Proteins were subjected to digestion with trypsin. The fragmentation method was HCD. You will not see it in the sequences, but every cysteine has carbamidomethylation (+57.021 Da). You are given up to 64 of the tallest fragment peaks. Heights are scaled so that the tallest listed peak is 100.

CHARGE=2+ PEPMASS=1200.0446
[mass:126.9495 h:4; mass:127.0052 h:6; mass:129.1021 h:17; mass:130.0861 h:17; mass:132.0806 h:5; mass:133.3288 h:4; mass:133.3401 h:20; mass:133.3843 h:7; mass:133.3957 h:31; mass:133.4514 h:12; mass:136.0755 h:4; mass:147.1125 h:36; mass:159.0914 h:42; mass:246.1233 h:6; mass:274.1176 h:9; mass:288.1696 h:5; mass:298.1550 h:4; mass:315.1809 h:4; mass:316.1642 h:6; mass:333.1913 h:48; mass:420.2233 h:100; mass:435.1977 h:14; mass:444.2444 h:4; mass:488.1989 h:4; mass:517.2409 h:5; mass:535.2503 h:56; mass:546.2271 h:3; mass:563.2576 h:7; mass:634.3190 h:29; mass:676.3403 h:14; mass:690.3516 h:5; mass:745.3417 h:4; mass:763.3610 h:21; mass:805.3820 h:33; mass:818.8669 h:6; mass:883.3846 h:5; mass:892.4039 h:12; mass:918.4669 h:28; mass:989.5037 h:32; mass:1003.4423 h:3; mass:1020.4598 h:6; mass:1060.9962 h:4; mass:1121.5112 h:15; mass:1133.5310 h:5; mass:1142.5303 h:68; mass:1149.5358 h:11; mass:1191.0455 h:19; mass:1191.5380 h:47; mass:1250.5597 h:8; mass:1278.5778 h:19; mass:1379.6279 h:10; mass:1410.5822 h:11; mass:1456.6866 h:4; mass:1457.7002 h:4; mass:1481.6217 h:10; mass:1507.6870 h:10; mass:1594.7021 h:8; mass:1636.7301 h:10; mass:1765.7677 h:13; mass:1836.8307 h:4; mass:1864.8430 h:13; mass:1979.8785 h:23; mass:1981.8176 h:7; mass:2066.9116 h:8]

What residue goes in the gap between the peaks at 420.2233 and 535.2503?
The gap amounts to 115.0270; the matching residue is aspartate (D) at residue mass 115.0269.

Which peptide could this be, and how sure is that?
DYRQLELACETQEEVDSWK
Chance of being right: 0.99

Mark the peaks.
[(129.1021, "y1-H2O"), (130.0861, "y1-NH3"), (136.0755, "immonium Y"), (147.1125, "y1"), (159.0914, "immonium W"), (246.1233, "int SW-CO"), (274.1176, "int SW"), (315.1809, "y2-H2O"), (316.1642, "y2-NH3"), (333.1913, "y2"), (420.2233, "y3"), (435.1977, "b3"), (488.1989, "int ETQE"), (517.2409, "y4-H2O"), (535.2503, "y4"), (546.2271, "b4-NH3"), (563.2576, "b4"), (634.3190, "y5"), (676.3403, "b5"), (763.3610, "y6"), (805.3820, "b6"), (818.8669, "b13++"), (883.3846, "b14++"), (892.4039, "y7"), (918.4669, "b7"), (989.5037, "b8"), (1003.4423, "y8-NH3"), (1020.4598, "y8"), (1060.9962, "y17++"), (1121.5112, "y9"), (1133.5310, "y18-H2O++"), (1142.5303, "y18++"), (1149.5358, "b9"), (1191.0455, "parent-H2O++"), (1191.5380, "parent-NH3++"), (1250.5597, "y10"), (1278.5778, "b10"), (1379.6279, "b11"), (1410.5822, "y11"), (1481.6217, "y12"), (1507.6870, "b12"), (1594.7021, "y13"), (1636.7301, "b13"), (1765.7677, "b14"), (1836.8307, "y15"), (1864.8430, "b15"), (1979.8785, "b16"), (2066.9116, "b17")]

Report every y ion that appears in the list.
y1, y2, y3, y4, y5, y6, y7, y8, y9, y10, y11, y12, y13, y15, y17 and y18.